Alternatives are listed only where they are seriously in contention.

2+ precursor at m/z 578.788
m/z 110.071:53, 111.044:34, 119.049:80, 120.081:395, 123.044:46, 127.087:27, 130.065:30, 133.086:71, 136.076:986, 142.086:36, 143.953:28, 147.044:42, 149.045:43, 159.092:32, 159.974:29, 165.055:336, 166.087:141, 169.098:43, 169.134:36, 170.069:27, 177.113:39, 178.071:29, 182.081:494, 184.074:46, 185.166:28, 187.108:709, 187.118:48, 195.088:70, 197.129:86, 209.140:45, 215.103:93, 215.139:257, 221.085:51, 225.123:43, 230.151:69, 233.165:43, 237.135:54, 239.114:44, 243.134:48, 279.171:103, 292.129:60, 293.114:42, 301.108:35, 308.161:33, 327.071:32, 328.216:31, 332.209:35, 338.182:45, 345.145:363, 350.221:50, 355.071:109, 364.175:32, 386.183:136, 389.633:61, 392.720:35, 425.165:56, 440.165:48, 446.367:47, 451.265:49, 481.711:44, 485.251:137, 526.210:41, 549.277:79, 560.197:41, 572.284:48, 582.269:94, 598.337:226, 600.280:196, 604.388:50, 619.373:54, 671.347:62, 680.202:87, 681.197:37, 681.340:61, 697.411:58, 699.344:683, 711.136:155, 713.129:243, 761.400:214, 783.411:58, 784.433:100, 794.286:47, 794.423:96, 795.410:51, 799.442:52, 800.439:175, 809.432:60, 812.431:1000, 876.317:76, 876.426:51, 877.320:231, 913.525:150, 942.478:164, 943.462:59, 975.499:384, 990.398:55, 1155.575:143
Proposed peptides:
1. DVFTHVLYY, confident, 99%
Formula: C57H77N11O15
Theoretical neutral mass: 1155.5601 Da
Intensity explained: 56%
Bond coverage: 6 of 8
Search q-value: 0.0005
Peak annotations: 110.071 is imm. H, 120.081 is imm. F, 136.076 is imm. Y, 182.081 is y1, 187.108 is a2, 209.140 is internal HV-CO, 215.103 is b2, 237.135 is internal HV, 239.114 is internal TH, 338.182 is internal THV, 345.145 is y2, 350.221 is internal HVL, 386.183 is internal FTH, 451.265 is internal THVL, 485.251 is internal VFTH, 572.284 is a5, 582.269 is b5-H2O, 600.280 is b5, 671.347 is a6, 681.340 is b6-H2O, 699.344 is b6, 784.433 is a7, 794.423 is b7-H2O, 795.410 is y6, 812.431 is b7, 942.478 is y7, 975.499 is b8

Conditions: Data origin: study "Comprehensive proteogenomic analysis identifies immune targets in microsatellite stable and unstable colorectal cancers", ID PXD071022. Sample organism: Homo sapiens. Sample details: material: primary tumor tissue (colon); clinical group: colorectal adenocarcinoma; extract: HLA class I peptides (W6/32 immunoprecipitation). Prep note: protease digestion skipped. Tandem mass spectra were obtained on Orbitrap Ascend.